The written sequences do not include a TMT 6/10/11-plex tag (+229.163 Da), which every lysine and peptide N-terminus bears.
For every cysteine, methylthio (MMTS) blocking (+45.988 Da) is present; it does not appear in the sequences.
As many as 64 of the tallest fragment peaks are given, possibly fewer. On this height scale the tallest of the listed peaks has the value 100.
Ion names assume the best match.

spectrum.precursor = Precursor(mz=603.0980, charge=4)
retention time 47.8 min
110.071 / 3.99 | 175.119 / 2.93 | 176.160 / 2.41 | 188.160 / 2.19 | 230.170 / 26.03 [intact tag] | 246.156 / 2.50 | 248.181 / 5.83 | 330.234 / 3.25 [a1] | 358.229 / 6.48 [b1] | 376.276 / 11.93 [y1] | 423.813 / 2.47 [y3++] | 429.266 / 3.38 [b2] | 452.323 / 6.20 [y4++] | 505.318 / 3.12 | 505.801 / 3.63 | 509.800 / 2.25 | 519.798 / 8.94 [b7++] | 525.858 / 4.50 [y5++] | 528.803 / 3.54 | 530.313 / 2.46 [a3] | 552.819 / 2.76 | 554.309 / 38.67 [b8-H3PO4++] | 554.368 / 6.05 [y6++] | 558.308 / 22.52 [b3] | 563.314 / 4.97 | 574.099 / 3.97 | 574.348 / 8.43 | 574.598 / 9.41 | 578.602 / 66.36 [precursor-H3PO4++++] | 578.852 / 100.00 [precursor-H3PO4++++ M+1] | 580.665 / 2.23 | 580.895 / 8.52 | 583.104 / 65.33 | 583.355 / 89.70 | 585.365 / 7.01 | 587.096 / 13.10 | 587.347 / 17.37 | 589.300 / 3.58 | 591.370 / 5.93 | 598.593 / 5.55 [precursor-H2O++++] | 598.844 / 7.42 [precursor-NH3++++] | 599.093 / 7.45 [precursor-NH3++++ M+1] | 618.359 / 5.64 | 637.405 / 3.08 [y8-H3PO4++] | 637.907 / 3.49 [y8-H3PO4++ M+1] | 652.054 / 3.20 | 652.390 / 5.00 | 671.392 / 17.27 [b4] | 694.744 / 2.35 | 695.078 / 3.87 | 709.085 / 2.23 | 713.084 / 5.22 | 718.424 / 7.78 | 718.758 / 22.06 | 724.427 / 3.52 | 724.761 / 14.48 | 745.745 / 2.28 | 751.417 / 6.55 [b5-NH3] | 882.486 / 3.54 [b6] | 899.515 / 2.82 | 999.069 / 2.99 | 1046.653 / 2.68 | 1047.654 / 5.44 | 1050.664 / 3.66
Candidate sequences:
  QAELPNRS[+79.9663]PGFGIKK (prob. 99%)
PTMs: phosphorylation on S8
Theoretical neutral mass: 2408.3550 Da
Precursor mass error: +3.3 ppm
Source protein: Pre-mRNA-processing factor 40 homolog B (Prpf40b, Q80W14)
Residues: 824-838
Organism: Mus musculus
Residues whose order the peaks leave open: P5-N6, S8-P9, I13-K14

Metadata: Species: Mus musculus. For digestion, trypsin was used. MS instrument: Orbitrap Fusion Lumos.